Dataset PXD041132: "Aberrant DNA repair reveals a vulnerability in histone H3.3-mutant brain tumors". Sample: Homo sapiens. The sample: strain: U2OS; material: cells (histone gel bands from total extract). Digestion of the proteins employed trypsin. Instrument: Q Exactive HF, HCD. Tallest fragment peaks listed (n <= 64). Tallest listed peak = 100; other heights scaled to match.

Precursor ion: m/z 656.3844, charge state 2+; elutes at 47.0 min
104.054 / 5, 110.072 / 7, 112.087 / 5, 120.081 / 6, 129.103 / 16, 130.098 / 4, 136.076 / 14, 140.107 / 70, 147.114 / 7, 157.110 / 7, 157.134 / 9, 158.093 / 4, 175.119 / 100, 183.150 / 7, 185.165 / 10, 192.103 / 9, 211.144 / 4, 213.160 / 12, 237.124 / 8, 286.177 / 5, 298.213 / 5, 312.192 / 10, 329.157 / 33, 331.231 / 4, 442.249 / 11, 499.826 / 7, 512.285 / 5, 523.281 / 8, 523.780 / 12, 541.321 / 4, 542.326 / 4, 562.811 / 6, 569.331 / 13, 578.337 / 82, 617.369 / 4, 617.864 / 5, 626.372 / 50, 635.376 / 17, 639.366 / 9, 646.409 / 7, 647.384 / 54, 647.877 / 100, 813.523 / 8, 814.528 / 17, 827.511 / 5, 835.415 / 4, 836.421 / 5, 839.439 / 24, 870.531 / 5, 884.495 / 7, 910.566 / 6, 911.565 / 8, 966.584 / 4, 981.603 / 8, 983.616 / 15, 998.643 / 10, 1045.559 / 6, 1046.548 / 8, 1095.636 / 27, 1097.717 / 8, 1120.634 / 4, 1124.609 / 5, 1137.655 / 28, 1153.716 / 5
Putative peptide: RGDLPFVVPRR - 95%
Mods: none
Elemental formula: C59H98N20O14
Monoisotopic mass: 1310.7571 Da
Backbone bonds with an ion: 5 of 10
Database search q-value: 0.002
Protein: Myosin-9 (MYH9, P35579)
Organism: Homo sapiens
Observed mass: 1310.754 Da
Peak assignments: 112.087 (immonium R-NH3), 120.081 (immonium F), 157.110 (y1-H2O), 158.093 (y1-NH3), 175.119 (y1), 183.150 (internal-LP-CO), 211.144 (internal-LP), 329.157 (b3), 569.331 (b10 2+), 578.337 (y10 2+), 647.384 (p-H2O 2+), 647.877 (p-NH3 2+), 870.531 (y7), 884.495 (b8), 966.584 (y8-NH3), 983.616 (y8), 1120.634 (b10-NH3), 1137.655 (b10)